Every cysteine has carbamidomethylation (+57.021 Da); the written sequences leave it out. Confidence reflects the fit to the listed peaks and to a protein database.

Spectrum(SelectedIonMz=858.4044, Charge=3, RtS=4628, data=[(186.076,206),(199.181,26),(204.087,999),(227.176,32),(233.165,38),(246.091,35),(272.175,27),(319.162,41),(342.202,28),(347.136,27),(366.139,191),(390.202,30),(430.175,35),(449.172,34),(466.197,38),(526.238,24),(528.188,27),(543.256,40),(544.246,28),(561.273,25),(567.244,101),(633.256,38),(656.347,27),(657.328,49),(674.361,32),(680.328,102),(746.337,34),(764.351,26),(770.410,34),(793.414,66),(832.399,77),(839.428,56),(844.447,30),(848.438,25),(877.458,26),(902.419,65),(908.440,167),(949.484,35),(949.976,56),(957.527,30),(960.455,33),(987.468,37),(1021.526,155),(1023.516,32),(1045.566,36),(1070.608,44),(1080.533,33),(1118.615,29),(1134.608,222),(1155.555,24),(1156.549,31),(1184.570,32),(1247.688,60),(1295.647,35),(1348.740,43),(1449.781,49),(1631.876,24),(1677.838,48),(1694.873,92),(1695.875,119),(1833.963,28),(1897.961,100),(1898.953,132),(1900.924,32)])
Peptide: MNTTILLDIITM(ox)GDK carrying about 876 Da of N-glycan of unsettled composition, taking the precursor as the M+2 isotope peak (probable, 90%)
Neutral mass: 2572.191 Da
Marked peaks: ox HexNAc-H2O 186.076; IL-CO internal 199.181; ox HexNAc 204.087; IL internal 227.176; b2 246.091; y3 319.162; LLD internal 342.202; b3 347.136; ox HexHexNAc 366.139; b4-H2O 430.175; y4-NH3 449.172; y4 466.197; ox Hex2HexNAc 528.188; b5-H2O 543.256; b5-NH3 544.246; b5 561.273; y5 567.244; b6-H2O 656.347; b6-NH3 657.328; b6 674.361; y6 680.328; b7-NH3 770.410; y7 793.414; y8-CH4SO 844.447; y8 908.440; Y1²⁺ 949.484; y9-CH4SO 957.527; y9 1021.526; y10-CH4SO 1070.608; y10 1134.608; y11 1247.688; y12 1348.740; y13 1449.781; Y0 1694.873; Y0+i 1695.875; Y1 1897.961; Y1+i 1898.953

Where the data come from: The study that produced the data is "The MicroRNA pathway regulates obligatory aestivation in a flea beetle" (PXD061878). Origin (species): Psylliodes chrysocephalus. Experimental condition: material: whole body, adult females (pool of 4). The protease here was trypsin. Instrument: Q Exactive, HCD.